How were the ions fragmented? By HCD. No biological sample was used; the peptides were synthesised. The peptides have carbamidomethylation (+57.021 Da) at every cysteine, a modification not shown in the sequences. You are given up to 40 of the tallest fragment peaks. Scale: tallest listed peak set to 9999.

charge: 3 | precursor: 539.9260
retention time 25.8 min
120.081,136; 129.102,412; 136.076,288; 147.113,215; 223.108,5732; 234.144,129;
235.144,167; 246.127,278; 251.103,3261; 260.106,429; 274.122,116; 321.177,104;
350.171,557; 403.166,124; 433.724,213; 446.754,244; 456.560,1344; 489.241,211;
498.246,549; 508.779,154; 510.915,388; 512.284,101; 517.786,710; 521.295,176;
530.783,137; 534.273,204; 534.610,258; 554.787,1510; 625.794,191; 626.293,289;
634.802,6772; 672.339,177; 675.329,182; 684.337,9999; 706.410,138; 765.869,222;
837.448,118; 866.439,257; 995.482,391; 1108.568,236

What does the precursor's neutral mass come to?
The calculation (m/z − 1.00728) × 3 returns 1616.756 Da.

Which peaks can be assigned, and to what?
147.11 -> y1 +K, 234.14 -> y2 +S, 321.18 -> y3 +S, 521.30 -> y5 +SL, 706.41 -> y7 +GK, 866.44 -> y8 +C, 433.72 -> y8^2, 995.48 -> y9 +E, 498.25 -> y9^2, 1108.57 -> y10 +I, 554.79 -> y10^2, 634.80 -> y11^2 +C, 684.34 -> y12^2 +V, 456.56 -> y12^3, 765.87 -> y13^2 +Y, 510.92 -> y13^3, 251.10 -> b2 +SY, 350.17 -> b3 +V, 129.10 -> y1-H2O, 489.24 -> y9-H2O^2, 625.79 -> y11-H2O^2, 626.29 -> y11-NH3^2, 675.33 -> y12-H2O^2, 223.11 -> a2, 246.13 -> int(CI-CO), 260.11 -> int(VC), 274.12 -> int(CI), 403.17 -> int(CIE), 136.08 -> Y immonium

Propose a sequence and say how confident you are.
SYVCIECGKSLSSK (99%)